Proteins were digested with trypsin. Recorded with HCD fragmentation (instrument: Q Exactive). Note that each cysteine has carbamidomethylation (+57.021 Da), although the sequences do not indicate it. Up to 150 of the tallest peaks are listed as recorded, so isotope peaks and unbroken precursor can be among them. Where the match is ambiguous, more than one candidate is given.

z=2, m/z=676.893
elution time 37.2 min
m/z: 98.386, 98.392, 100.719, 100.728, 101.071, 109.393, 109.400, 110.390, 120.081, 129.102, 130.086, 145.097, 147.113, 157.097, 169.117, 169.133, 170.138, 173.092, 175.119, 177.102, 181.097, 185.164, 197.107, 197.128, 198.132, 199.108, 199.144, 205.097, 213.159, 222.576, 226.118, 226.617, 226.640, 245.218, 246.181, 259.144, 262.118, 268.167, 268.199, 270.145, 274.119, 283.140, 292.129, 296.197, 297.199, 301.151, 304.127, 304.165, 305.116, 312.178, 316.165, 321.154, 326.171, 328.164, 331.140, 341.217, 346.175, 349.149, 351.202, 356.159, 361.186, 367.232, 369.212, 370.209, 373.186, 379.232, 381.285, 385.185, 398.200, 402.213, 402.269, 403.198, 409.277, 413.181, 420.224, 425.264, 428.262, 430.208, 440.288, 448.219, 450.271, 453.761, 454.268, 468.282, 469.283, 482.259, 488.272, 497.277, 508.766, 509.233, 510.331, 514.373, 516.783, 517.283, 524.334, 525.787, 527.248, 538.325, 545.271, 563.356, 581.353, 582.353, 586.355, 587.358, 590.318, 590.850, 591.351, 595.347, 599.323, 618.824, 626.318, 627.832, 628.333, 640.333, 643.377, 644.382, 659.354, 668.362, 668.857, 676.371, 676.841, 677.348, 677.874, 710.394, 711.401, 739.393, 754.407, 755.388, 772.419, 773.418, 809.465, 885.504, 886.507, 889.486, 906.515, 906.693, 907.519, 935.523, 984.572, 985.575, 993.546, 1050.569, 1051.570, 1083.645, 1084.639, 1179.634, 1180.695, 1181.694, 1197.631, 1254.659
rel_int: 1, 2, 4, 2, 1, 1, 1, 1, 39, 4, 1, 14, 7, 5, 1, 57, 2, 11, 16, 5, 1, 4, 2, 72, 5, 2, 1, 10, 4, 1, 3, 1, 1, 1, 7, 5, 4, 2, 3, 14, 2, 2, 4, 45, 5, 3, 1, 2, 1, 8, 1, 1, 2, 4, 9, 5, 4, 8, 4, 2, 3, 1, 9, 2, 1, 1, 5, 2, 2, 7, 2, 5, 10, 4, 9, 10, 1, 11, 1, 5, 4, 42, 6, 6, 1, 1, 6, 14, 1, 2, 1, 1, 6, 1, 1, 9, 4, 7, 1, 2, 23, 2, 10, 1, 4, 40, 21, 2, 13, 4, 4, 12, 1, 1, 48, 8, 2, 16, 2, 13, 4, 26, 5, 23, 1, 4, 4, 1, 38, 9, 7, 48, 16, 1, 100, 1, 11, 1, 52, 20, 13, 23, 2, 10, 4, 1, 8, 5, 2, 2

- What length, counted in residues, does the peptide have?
  Residues: 14.

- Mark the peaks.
  147.113 y1 +K, 246.181 y2 +V, 402.269 y4 +GV, 586.355 y6 +PS, 643.377 y7 +G, 772.419 y8 +E, 885.504 y9 +I, 984.572 y10 +V, 1083.645 y11 +V, 1180.695 y12 +P, 590.850 y12(2+), 173.092 b2 +TA, 270.145 b3 +P, 369.212 b4 +V, 468.282 b5 +V, 129.102 y1-18, 130.086 y1-17, 754.407 y8-18, 755.388 y8-17, 351.202 b4-18, 450.271 b5-18, 563.356 b6-18, 145.097 a2, 341.217 a4, 440.288 a5, 268.167 int APV, 296.197 int PVV, 367.232 int APVV, 538.325 int PVVIE, 595.347 int PVVIEG, 297.199 int PVV+i, 469.283 b5+i, 587.358 y6+i, 591.351 y12(2+)+i, 644.382 y7+i, 773.418 y8+i, 886.507 y9+i, 985.575 y10+i, 1084.639 y11+i, 1181.694 y12+i

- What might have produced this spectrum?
    TAPVVIEGPSGVVK: near certain, 99%
Probably mixed in: VGFGSPVEGVLHR, charge 2, m/z 677.37; its peaks: 157.097 b2, 175.119 y1, 304.165 b3, 312.178 y2, 361.186 b4, 425.264 y3, 448.219 b5, 524.334 y4, 545.271 b6, 581.353 y5, 710.394 y6, 809.465 y7, 906.515 y8, 993.546 y9, 1050.569 y10, 1197.631 y11, 1254.659 y12